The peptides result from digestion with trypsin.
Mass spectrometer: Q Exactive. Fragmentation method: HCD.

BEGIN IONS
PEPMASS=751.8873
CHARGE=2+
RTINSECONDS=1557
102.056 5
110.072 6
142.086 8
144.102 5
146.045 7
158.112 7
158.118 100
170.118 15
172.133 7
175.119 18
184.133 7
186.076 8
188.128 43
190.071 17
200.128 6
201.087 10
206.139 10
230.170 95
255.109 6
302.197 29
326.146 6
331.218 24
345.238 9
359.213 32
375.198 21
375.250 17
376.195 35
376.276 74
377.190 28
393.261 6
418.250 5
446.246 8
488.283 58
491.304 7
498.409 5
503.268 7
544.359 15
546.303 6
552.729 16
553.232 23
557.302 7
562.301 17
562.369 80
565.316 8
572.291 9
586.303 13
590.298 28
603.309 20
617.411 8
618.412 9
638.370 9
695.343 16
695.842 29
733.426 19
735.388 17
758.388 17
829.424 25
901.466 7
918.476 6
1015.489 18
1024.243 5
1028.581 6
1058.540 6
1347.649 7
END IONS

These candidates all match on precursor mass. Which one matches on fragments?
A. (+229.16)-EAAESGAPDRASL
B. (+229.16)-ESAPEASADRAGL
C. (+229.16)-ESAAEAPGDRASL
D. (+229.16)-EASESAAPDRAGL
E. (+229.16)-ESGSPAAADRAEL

E

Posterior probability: 0.99
Assignments:
- 230.170: intact tag
- 488.283: y4
- 359.213: b1
- 590.298: b4
- 829.424: b7
- 331.218: a1
- 603.309: y5
- 1015.489: b9
- 562.301: a4
- 758.388: b6
- 586.303: b10 2+
- 572.291: b4-H2O
- 446.246: b2
- 503.268: b3
- 418.250: a2
- 102.056: imm E